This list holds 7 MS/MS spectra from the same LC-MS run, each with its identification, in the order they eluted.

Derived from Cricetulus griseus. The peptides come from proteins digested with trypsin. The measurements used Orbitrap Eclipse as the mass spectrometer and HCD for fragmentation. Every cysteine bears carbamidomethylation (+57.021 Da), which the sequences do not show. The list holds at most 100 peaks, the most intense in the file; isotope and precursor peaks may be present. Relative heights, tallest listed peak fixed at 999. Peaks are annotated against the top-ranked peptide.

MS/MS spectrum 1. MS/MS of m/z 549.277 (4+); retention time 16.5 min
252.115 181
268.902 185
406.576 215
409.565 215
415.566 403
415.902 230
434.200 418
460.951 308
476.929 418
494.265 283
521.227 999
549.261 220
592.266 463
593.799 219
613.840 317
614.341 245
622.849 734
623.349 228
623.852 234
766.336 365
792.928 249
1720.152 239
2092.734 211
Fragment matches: [(434.200, "y(4)"), (521.227, "y(5)"), (592.266, "y(6)"), (766.336, "y(8)"), (622.849, "b(11)²⁺"), (415.566, "b(11)³⁺"), (476.929, "b(13)³⁺"), (252.115, "y(5)-H2O²⁺"), (613.840, "b(11)-H2O²⁺"), (792.928, "b(15)-H2O²⁺"), (415.902, "b(11)³⁺+i"), (614.341, "b(11)-H2O²⁺+i"), (623.349, "b(11)²⁺+i"), (623.852, "b(11)²⁺+2i")]
Possible sequences:
1) RKPPVSQVHSQPSSSASGSDR (probable, 90%)
Calculated monoisotopic mass: 2193.0887 Da; Protein: DNA-binding protein SMUBP-2 (Ighmbp2, G3IEZ7); Position in protein: 693-713; Species: Cricetulus griseus

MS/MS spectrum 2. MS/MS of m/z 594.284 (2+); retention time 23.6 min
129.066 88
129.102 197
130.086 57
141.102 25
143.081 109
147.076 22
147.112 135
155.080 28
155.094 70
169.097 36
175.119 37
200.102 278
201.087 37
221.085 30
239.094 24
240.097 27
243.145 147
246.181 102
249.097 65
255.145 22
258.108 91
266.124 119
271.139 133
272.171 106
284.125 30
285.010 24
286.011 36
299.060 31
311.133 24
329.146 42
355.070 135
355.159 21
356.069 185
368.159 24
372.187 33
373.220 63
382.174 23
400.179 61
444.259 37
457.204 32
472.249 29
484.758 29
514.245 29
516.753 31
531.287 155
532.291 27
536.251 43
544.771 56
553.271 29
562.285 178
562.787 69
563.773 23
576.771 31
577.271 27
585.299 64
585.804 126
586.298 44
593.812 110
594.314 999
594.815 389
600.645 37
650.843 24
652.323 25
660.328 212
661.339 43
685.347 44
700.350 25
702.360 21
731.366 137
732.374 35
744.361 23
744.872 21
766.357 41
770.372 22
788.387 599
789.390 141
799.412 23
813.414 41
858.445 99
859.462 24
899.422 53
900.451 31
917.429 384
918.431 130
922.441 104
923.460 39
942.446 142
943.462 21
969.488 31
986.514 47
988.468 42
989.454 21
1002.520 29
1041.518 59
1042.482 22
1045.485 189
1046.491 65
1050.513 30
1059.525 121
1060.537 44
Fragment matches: [(175.119, "y(1)"), (272.171, "y(2)"), (373.220, "y(3)"), (444.259, "y(4)"), (531.287, "y(5)"), (660.328, "y(6)"), (731.366, "y(7)"), (788.387, "y(8)"), (917.429, "y(9)"), (988.468, "y(10)"), (1045.485, "y(11)"), (143.081, "b(2)"), (200.102, "b(3)"), (271.139, "b(4)"), (400.179, "b(5)"), (457.204, "b(6)"), (255.145, "y(2)-NH3"), (770.372, "y(8)-H2O"), (899.422, "y(9)-H2O"), (514.245, "y(11)-H2O²⁺"), (382.174, "b(5)-H2O"), (243.145, "a(4)"), (372.187, "a(5)"), (129.066, "internal AG"), (201.087, "internal AE"), (240.097, "internal GAE-H2O"), (258.108, "internal GAE"), (329.146, "internal AGAE"), (532.291, "y(5)+i"), (732.374, "y(7)+i"), (789.390, "y(8)+i"), (918.431, "y(9)+i"), (1046.491, "y(11)+i")]
Possible sequences:
1) AAGAEGAESATPR (secure, 99%)
Calculated monoisotopic mass: 1186.5578 Da
Another precursor seems to contribute: KGEQELQEVK/2 at m/z 594.31, with y(1) 147.112, y(2) 246.181, b(6) 685.347, b(8) 942.446, b(9) 1041.518, y(9) 1059.525

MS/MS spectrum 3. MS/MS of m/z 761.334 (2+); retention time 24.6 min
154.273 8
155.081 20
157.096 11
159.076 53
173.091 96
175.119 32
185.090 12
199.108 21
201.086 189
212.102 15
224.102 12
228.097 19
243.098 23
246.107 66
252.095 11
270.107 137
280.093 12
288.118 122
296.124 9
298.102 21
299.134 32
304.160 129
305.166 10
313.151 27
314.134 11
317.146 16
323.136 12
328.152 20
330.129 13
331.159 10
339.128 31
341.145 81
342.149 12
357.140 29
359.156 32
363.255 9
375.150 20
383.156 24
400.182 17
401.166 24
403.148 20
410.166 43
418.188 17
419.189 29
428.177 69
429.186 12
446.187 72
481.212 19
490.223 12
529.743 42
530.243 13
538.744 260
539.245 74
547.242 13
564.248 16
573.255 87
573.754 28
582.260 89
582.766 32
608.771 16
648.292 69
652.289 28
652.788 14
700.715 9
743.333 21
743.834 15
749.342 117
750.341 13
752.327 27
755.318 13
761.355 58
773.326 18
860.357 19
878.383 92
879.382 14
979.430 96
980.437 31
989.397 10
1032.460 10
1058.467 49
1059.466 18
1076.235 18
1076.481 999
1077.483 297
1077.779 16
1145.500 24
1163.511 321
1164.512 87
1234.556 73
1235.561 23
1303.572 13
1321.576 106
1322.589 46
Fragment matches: [(175.119, "y(1)"), (304.160, "y(2)"), (419.189, "y(3)"), (547.242, "y(4)"), (648.292, "y(5)"), (749.342, "y(6)"), (878.383, "y(7)"), (979.430, "y(8)"), (490.223, "y(8)²⁺"), (1076.481, "y(9)"), (538.744, "y(9)²⁺"), (1163.511, "y(10)"), (582.260, "y(10)²⁺"), (1234.556, "y(11)"), (1321.576, "y(12)"), (201.086, "b(2)"), (288.118, "b(3)"), (359.156, "b(4)"), (446.187, "b(5)"), (773.326, "b(8)"), (481.212, "y(8)-H2O²⁺"), (1058.467, "y(9)-H2O"), (529.743, "y(9)-H2O²⁺"), (1145.500, "y(10)-H2O"), (573.255, "y(10)-H2O²⁺"), (608.771, "y(11)-H2O²⁺"), (1303.572, "y(12)-H2O"), (652.289, "y(12)-H2O²⁺"), (270.107, "b(3)-H2O"), (341.145, "b(4)-H2O"), (428.177, "b(5)-H2O"), (755.318, "b(8)-H2O"), (173.091, "a(2)"), (331.159, "a(4)"), (752.327, "precursor-H2O²⁺"), (157.096, "internal SP-CO"), (159.076, "internal SA"), (185.090, "internal SP"), (199.108, "internal PT"), (228.097, "internal SAS-H2O"), (246.107, "internal SAS"), (375.150, "internal ESAS"), (530.243, "internal PTETT"), (305.166, "y(2)+i"), (342.149, "b(4)-H2O+i"), (539.245, "y(9)²⁺+i"), (573.754, "y(10)-H2O²⁺+i"), (582.766, "y(10)²⁺+i"), (652.788, "y(12)-H2O²⁺+i"), (750.341, "y(6)+i"), (879.382, "y(7)+i"), (980.437, "y(8)+i"), (1059.466, "y(9)-H2O+i"), (1077.483, "y(9)+i"), (1164.512, "y(10)+i"), (1235.561, "y(11)+i"), (1322.589, "y(12)+i")]
Possible sequences:
1) AESASPTETTQDER (secure, 99%)
Calculated monoisotopic mass: 1520.6591 Da; Protein: Myb-binding protein 1A isoform X3 (Mybbp1a, A0A9J7GDD4); Position in protein: 10-23; Species: Cricetulus griseus

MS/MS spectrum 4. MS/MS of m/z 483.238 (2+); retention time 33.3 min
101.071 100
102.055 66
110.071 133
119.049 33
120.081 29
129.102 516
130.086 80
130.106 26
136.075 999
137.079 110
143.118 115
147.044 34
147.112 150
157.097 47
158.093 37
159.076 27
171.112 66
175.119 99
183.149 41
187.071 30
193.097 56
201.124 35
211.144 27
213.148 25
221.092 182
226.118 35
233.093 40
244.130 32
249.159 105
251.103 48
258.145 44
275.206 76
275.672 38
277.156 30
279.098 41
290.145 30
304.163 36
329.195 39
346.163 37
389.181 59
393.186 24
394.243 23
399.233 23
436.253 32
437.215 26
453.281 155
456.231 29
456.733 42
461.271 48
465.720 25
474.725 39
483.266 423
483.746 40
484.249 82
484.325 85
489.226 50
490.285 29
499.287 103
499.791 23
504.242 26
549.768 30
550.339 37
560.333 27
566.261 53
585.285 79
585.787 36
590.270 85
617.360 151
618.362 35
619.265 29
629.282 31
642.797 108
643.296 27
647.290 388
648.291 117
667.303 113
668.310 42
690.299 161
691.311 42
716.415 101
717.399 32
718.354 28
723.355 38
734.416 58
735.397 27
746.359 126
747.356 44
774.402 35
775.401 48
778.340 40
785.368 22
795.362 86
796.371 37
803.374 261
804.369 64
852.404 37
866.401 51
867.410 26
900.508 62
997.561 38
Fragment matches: [(175.119, "y(1)"), (290.145, "y(2)"), (437.215, "y(3)"), (566.261, "y(4)"), (667.303, "y(5)"), (795.362, "y(6)"), (866.401, "y(7)"), (171.112, "b(2)"), (158.093, "y(1)-NH3"), (778.340, "y(6)-NH3"), (389.181, "y(6)-H2O²⁺"), (143.118, "a(2)"), (474.725, "precursor-NH3²⁺"), (101.071, "immonium Q"), (102.055, "immonium E"), (120.081, "immonium F"), (668.310, "y(5)+i"), (796.371, "y(6)+i"), (867.410, "y(7)+i")]
Possible sequences:
1) VAQTEFDR (probable, 90%)
Calculated monoisotopic mass: 964.4614 Da; Protein: Endophilin-B2 (Sh3glb2, A0A8C2MPT0); Position in protein: 227-234; Species: Cricetulus griseus
Another precursor seems to contribute: KNPLPPSVGVADKK/3 at m/z 483.95, with y(1) 147.112, y(2) 275.206, b(4) 453.281, y(4) 461.271, y(6) 617.360, b(7) 734.416, y(9) 900.508, y(10) 997.561

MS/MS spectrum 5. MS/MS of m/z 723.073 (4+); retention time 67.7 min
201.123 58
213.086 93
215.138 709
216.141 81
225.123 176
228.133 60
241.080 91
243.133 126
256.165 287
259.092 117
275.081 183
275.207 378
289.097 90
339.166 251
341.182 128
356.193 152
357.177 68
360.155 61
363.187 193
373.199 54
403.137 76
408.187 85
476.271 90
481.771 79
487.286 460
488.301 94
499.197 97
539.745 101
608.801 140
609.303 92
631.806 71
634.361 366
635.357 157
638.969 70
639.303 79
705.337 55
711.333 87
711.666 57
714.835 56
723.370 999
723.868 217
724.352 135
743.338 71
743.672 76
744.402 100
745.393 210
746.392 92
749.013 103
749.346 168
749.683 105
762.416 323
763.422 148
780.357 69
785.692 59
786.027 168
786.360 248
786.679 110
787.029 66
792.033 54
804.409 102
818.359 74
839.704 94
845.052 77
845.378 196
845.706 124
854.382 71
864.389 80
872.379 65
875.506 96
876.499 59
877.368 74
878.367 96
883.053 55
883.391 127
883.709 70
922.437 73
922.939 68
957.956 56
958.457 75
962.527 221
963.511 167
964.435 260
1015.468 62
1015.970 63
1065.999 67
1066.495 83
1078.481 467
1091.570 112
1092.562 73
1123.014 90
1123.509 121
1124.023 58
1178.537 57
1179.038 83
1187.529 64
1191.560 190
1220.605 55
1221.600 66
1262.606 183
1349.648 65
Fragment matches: [(275.207, "y(2)"), (487.286, "y(4)"), (634.361, "y(5)"), (762.416, "y(6)"), (875.506, "y(7)"), (962.527, "y(8)"), (481.771, "y(8)²⁺"), (1091.570, "y(9)"), (1220.605, "y(10)"), (1349.648, "y(11)"), (922.437, "y(15)²⁺"), (957.956, "y(16)²⁺"), (638.969, "y(16)³⁺"), (1015.468, "y(17)²⁺"), (1065.999, "y(18)²⁺"), (1123.014, "y(19)²⁺"), (749.013, "y(19)³⁺"), (845.052, "y(21)³⁺"), (883.053, "y(22)³⁺"), (243.133, "b(2)"), (357.177, "b(3)"), (744.402, "y(6)-H2O"), (745.393, "y(6)-NH3"), (373.199, "y(6)-NH3²⁺"), (845.378, "y(14)-NH3²⁺"), (1178.537, "y(20)-NH3²⁺"), (225.123, "b(2)-H2O"), (339.166, "b(3)-H2O"), (499.197, "b(4)-H2O"), (215.138, "a(2)"), (201.123, "internal SI"), (213.086, "internal PD"), (228.133, "internal LN"), (241.080, "internal EE-H2O"), (259.092, "internal EE"), (275.081, "internal NC"), (289.097, "internal CQ"), (341.182, "internal PDK"), (360.155, "internal FPD"), (403.137, "internal NCQ"), (216.141, "a(2)+i"), (639.303, "y(16)³⁺+i"), (746.392, "y(6)-NH3+i"), (749.346, "y(19)³⁺+i"), (749.683, "y(19)³⁺+2i"), (763.422, "y(6)+i"), (883.391, "y(22)³⁺+i"), (922.939, "y(15)²⁺+i"), (958.457, "y(16)²⁺+i"), (1015.970, "y(17)²⁺+i"), (1066.495, "y(18)²⁺+i"), (1123.509, "y(19)²⁺+i"), (1179.038, "y(20)-NH3²⁺+i"), (1221.600, "y(10)+i")]
Possible sequences:
1) ELNCQNTDAHDLEEEESIQFPDKK (secure, 99%)
Calculated monoisotopic mass: 2888.2770 Da
Another precursor seems to contribute: ALALNCDNVISEK/2 at m/z 723.86, with b(3) 256.165, y(3) 363.187, y(4) 476.271, y(7) 804.409, y(8) 964.435, y(9) 1078.481, y(10) 1191.560, y(11) 1262.606

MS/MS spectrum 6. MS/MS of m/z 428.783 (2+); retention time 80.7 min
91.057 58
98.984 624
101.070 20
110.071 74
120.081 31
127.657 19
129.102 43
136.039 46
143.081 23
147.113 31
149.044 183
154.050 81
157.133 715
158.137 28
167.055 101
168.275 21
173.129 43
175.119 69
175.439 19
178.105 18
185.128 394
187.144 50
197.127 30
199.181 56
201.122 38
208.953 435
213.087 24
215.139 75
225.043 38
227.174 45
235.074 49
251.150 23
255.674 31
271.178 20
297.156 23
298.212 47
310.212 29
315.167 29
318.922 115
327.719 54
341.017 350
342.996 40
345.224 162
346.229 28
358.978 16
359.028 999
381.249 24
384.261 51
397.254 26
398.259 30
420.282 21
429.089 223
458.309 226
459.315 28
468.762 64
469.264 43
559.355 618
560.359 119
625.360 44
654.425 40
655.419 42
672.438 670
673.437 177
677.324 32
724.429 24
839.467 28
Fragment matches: [(175.119, "y(1)"), (345.224, "y(3)"), (458.309, "y(4)"), (559.355, "y(5)"), (672.438, "y(6)"), (185.128, "b(2)"), (298.212, "b(3)"), (271.178, "y(2)-NH3"), (654.425, "y(6)-H2O"), (655.419, "y(6)-NH3"), (327.719, "y(6)-H2O²⁺"), (384.261, "y(7)-H2O²⁺"), (381.249, "b(4)-H2O"), (157.133, "a(2)"), (187.144, "internal LT-CO"), (197.127, "internal LT-H2O"), (199.181, "internal LL-CO"), (215.139, "internal LT"), (227.174, "internal LL"), (158.137, "a(2)+i"), (346.229, "y(3)+i"), (459.315, "y(4)+i"), (560.359, "y(5)+i"), (673.437, "y(6)+i")]
Possible sequences:
1) ALLTLGIR (secure, 99%)
Calculated monoisotopic mass: 855.5542 Da

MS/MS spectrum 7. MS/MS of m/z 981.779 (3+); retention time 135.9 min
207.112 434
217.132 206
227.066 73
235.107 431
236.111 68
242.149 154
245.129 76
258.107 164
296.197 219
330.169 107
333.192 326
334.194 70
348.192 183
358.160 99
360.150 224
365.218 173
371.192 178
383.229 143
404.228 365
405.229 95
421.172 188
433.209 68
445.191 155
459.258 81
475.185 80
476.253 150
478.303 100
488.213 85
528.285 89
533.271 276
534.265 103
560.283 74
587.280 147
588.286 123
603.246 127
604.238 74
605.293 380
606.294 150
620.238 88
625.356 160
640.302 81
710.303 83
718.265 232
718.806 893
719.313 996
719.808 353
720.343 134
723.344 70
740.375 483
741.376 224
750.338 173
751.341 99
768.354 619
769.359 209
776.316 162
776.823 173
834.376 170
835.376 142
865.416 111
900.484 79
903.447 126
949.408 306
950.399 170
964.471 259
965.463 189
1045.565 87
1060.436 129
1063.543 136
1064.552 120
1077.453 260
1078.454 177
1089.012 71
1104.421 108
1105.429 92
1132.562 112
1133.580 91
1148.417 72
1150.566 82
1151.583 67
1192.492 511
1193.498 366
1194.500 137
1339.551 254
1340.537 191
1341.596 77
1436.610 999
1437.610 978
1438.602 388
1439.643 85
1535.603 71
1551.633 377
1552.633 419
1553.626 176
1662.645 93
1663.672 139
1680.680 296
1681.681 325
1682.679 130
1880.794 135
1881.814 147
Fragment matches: [(333.192, "y(2)"), (404.228, "y(3)"), (533.271, "y(4)"), (834.376, "y(6)"), (949.408, "y(7)"), (1077.453, "y(8)"), (1192.492, "y(9)"), (1339.551, "y(10)"), (1436.610, "y(11)"), (718.806, "y(11)²⁺"), (1551.633, "y(12)"), (776.316, "y(12)²⁺"), (1680.680, "y(13)"), (1880.794, "y(15)"), (235.107, "b(2)"), (348.192, "b(3)"), (476.253, "b(4)"), (605.293, "b(5)"), (768.354, "b(6)"), (865.416, "b(7)"), (964.471, "b(8)"), (1063.543, "b(9)"), (1150.566, "b(10)"), (1060.436, "y(8)-NH3"), (710.303, "y(11)-NH3²⁺"), (1663.672, "y(13)-NH3"), (587.280, "b(5)-H2O"), (750.338, "b(6)-H2O"), (1132.562, "b(10)-H2O"), (207.112, "a(2)"), (217.132, "internal PF-CO"), (242.149, "internal IQ"), (245.129, "internal PF"), (258.107, "internal QE"), (296.197, "internal PVV"), (358.160, "internal IED"), (371.192, "internal IQE"), (383.229, "internal PVVS"), (421.172, "internal QEY"), (445.191, "internal SIED"), (459.258, "internal YPVV"), (475.185, "internal DPFD"), (488.213, "internal PFDQ"), (625.356, "internal PVVSIE"), (718.265, "internal PFDQDD"), (236.111, "b(2)+i"), (334.194, "y(2)+i"), (405.229, "y(3)+i"), (606.294, "b(5)+i"), (719.313, "y(11)²⁺+i"), (751.341, "b(6)-H2O+i"), (769.359, "b(6)+i"), (776.823, "y(12)²⁺+i"), (835.376, "y(6)+i"), (1064.552, "b(9)+i"), (1078.454, "y(8)+i"), (1193.498, "y(9)+i"), (1194.500, "y(9)+2i"), (1437.610, "y(11)+i"), (1438.602, "y(11)+2i"), (1552.633, "y(12)+i"), (1553.626, "y(12)+2i"), (1681.681, "y(13)+i"), (1682.679, "y(13)+2i")]
Possible sequences:
1) SFIQEYPVVSIEDPFDQDDWEAWK (secure, 99%)
Calculated monoisotopic mass: 2942.3287 Da